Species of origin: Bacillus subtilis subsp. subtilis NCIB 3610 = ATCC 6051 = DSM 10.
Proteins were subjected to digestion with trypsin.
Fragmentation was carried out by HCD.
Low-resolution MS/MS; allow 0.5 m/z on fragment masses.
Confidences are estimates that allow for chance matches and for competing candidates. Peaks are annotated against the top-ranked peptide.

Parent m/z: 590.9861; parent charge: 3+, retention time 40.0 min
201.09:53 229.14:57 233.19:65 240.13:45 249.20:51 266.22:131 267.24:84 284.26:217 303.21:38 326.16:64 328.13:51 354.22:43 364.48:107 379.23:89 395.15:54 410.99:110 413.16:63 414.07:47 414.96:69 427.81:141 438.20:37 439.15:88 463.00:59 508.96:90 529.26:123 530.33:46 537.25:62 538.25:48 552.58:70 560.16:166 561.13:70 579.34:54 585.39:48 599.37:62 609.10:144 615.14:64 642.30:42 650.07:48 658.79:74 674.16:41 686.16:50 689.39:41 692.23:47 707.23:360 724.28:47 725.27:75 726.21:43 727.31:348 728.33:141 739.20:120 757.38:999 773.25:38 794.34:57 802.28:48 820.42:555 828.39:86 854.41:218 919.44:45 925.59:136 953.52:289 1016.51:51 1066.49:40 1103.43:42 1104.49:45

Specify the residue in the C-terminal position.
Lysine, symbol K.

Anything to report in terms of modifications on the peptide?
No modifications to list.

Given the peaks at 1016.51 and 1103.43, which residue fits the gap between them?
A difference of 86.92 is observed; it matches serine (S), residue mass 87.03.

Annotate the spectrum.
303.21 y2 +RK
529.26 y4 +PE
727.31 y6 +PT
364.48 y6++
828.39 y7 +T
1016.51 y9 +GM
508.96 y9++
1103.43 y10 +S
609.10 y11++ +L
326.16 b3-NH3
438.20 b4-H2O
537.25 b5-H2O
794.34 b8-H2O
439.15 b4-NH3 or y12+++
530.33 y4 iso1
728.33 y6 iso1

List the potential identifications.
#1 QVDLVLSGMTPTPERK (99%)

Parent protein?
Arginine-binding extracellular protein ArtP (artP, P54535), residues 90 to 105.

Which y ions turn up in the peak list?
y2, y4, y6, y7, y9, y10 and y11.

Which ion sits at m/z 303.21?
m/z 303.21 is y2: the last 2 residues (RK), charge 1+.